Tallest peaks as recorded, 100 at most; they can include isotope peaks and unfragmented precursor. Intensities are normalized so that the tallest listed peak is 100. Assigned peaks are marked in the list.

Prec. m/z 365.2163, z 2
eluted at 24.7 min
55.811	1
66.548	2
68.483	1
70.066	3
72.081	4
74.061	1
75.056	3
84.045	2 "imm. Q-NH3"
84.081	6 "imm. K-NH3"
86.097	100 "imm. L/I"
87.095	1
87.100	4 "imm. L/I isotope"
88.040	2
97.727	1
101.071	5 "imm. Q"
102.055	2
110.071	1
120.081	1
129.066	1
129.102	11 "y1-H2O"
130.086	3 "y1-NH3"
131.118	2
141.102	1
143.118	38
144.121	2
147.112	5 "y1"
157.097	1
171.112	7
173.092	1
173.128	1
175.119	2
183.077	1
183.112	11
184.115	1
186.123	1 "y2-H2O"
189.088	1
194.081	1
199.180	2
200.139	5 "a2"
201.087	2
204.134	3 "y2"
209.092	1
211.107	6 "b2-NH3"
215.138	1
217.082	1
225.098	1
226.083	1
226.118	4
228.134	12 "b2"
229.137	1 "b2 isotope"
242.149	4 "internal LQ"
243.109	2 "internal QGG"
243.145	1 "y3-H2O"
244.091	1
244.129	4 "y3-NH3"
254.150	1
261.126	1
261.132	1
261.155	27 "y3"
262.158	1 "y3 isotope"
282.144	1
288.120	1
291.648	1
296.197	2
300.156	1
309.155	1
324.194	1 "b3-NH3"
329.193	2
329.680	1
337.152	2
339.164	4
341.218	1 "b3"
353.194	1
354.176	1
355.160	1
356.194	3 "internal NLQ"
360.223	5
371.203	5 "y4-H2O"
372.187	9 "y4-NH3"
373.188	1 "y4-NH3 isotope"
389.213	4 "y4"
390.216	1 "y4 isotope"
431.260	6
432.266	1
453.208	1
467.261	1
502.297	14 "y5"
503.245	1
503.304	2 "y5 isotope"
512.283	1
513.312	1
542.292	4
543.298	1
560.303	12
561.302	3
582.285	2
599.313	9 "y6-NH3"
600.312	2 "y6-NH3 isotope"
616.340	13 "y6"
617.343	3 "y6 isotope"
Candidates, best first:
* LNLQGGK	confident, 99%
Modified residues: none
Calculated mass: 728.4181 Da
Share of listed intensity explained: 63%
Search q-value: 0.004
Source protein: Lipopolysaccharide-responsive and beige-like anchor protein (Lrba, Q9ESE1)
Species: Mus musculus
Cleavage: one end was not made by the enzyme
Order taken from the database: none

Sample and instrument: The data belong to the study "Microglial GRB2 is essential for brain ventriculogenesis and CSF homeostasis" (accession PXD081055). Sample organism: Mus musculus. Recorded for this sample: material: whole brain; genotype: microglia-specific Grb2 knockout (Cx3cr1-Cre Grb2 fl/fl); health: hydrocephalus. Digestion protease: trypsin. Fragment spectra were generated by HCD and measured on Q Exactive Plus.